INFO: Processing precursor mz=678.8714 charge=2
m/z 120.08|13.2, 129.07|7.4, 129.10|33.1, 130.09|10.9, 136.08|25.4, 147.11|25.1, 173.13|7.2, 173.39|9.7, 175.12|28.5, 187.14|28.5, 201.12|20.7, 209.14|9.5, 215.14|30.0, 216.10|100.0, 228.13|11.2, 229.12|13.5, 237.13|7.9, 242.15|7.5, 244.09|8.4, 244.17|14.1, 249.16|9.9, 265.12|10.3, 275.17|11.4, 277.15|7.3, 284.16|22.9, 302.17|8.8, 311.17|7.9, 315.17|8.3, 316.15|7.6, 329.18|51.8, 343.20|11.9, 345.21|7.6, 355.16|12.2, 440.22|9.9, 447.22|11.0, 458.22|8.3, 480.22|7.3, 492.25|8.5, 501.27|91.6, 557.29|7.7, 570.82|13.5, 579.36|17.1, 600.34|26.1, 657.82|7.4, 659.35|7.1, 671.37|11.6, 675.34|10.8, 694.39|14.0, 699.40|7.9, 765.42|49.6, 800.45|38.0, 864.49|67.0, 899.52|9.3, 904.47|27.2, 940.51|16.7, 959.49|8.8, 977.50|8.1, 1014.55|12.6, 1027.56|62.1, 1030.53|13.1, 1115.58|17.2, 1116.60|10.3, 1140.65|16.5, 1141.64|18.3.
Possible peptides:
1) AGITDVTVVPEQK, 99%
Modified residues: none
Calculated mass: 1355.7296 Da
Error: -1.0 ppm
Cleavages seen: 10 of 12
Fragment assignments: b2+ 129.07, y1-H2O+ 129.10, y1-NH3+ 130.09, y1+ 147.11, b3+ 242.15, y2+ 275.17, internal TDV 316.15, b4+ 343.20, internal PEQ 355.16, b5-H2O+ 440.22, b5+ 458.22, y4+ 501.27, b6+ 557.29, y5+ 600.34, y6+ 699.40, y7+ 800.45, y8+ 899.52, y9+ 1014.55

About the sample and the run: Label-free metaproteomics of stool microbes from healthy volunteers and ulcerative colitis patients, run in parallel with 16S rRNA sequencing, to find proteins differing between the groups. A subset of samples was also enriched with a biotinylated fluorophosphonate probe to profile active serine hydrolases. The sample: organism: human gut microbiota; material: fecal microbes (stool). The proteins had been digested by trypsin. For these measurements the instrument was Orbitrap Fusion and fragmentation was done by HCD.